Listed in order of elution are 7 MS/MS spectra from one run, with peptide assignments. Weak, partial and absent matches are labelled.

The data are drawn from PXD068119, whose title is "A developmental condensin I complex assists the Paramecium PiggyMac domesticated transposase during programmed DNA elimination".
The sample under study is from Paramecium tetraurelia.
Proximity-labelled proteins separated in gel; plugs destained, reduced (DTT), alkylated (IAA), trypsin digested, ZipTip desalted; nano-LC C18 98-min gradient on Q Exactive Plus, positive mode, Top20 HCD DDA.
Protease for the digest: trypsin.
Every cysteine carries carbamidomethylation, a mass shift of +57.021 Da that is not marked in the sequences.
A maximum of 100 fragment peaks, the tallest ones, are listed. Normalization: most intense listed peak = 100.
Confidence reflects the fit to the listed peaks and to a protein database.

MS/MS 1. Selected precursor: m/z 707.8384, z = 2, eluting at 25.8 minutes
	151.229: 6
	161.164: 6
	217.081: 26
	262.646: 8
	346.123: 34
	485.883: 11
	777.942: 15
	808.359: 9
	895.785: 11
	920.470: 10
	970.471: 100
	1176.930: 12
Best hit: SEEVPATNDEPVK
Posterior probability: 90%
Modified residues: none
Intensity explained: 65%
Bonds covered: 3 of 12
Measured neutral mass: 1413.662 Da
Peak assignments: b2 = 217.08 | b3 = 346.12 | y9 = 970.47

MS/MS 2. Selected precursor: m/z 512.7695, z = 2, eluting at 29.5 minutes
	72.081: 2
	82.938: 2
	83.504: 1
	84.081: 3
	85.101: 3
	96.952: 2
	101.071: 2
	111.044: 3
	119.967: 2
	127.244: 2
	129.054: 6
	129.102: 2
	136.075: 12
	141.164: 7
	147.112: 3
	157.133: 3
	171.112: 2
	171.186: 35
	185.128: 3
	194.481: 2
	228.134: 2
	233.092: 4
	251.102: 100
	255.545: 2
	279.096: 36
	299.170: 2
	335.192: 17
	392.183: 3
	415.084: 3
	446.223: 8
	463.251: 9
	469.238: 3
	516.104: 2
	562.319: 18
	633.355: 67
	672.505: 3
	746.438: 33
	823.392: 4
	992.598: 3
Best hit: DYIAVQTSK
Posterior probability: 99%
Modified residues: none
Intensity explained: 79%
Bonds covered: 6 of 8
Measured neutral mass: 1023.524 Da
Peak assignments: immonium V = 72.08 | immonium K-NH3 = 84.08 | immonium Q = 101.07 | y1-H2O = 129.10 | immonium Y = 136.08 | y1 = 147.11 | internal IA-CO = 157.13 | internal AV = 171.11 | internal IA = 185.13 | internal VQ = 228.13 | a2 = 251.10 | b2 = 279.10 | internal AVQ = 299.17 | y3 = 335.19 | b3 = 392.18 | y4-NH3 = 446.22 | y4 = 463.25 | y5 = 562.32 | y6 = 633.36 | y7 = 746.44

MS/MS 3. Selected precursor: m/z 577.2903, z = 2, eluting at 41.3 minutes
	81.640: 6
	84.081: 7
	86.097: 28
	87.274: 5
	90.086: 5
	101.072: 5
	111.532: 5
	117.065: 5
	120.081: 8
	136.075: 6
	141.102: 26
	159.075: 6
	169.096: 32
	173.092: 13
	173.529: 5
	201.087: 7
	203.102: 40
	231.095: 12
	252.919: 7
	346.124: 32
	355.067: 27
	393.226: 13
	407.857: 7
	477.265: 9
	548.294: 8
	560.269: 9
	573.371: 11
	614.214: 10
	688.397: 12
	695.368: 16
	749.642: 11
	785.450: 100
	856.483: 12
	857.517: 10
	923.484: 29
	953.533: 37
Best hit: TEDLFASSGVK
Posterior probability: 99%
Modified residues: none
Intensity explained: 32%
Bonds covered: 5 of 10
Measured neutral mass: 1152.566 Da
Peak assignments: immonium K-NH3 = 84.08 | immonium L/I = 86.10 | immonium F = 120.08 | a2 = 203.10 | b2 = 231.10 | b3 = 346.12 | y5 = 477.27 | y6 = 548.29 | y7 = 695.37 | y9 = 923.48

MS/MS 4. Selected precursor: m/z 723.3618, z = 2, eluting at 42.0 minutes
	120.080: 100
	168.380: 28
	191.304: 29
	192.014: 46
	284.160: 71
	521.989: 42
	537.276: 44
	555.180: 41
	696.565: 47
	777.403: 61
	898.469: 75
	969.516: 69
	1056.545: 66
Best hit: FQNSAVVYYAQR
Posterior probability: 90%
Modified residues: none
Intensity explained: 49%
Bonds covered: 4 of 11
Measured neutral mass: 1444.709 Da
Peak assignments: immonium F = 120.08 | y4 = 537.28 | y7 = 898.47 | y8 = 969.52 | y9 = 1056.55

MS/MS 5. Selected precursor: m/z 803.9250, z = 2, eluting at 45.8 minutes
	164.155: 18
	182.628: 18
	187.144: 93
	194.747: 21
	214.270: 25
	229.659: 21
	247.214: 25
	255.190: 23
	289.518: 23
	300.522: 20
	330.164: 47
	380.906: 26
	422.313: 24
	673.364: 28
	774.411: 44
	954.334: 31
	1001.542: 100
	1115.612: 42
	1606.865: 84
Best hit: TIDYLNLTGRPESK
Posterior probability: 90%
Modified residues: none
Intensity explained: 44%
Bonds covered: 4 of 13
Measured neutral mass: 1605.835 Da
Peak assignments: a2 = 187.14 | b3 = 330.16 | y6 = 673.36 | y7 = 774.41 | y9 = 1001.54

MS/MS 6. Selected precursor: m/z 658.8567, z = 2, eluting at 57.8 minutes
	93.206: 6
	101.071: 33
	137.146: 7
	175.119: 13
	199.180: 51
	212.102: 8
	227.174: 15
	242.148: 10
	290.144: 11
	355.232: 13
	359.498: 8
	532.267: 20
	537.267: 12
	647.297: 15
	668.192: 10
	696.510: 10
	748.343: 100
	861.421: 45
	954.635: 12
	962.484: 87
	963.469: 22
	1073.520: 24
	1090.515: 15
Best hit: LLQTLTDLEDR
Posterior probability: 65%
Could also be: LIQTLTDLEDR - 30%
Measured neutral mass: 1315.699 Da
Peak assignments for the first candidate: immonium Q = 101.07 | y1 = 175.12 | a2 = 199.18 | b2 = 227.17 | internal LQ = 242.15 | y2 = 290.14 | b3 = 355.23 | y4 = 532.27 | y5 = 647.30 | y6 = 748.34 | y7 = 861.42 | y8 = 962.48

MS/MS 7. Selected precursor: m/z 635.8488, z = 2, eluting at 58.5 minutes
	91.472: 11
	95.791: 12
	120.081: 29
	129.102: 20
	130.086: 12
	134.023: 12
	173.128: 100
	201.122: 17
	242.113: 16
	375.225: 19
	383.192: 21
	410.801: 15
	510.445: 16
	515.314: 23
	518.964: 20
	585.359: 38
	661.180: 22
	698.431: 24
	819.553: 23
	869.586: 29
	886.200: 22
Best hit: SIENEIPIIDK
Posterior probability: 90%
Modified residues: none
Intensity explained: 46%
Bonds covered: 4 of 10
Measured neutral mass: 1269.683 Da
Peak assignments: y1-H2O = 129.10 | y1-NH3 = 130.09 | a2 = 173.13 | b2 = 201.12 | y3 = 375.23 | y5 = 585.36 | y6 = 698.43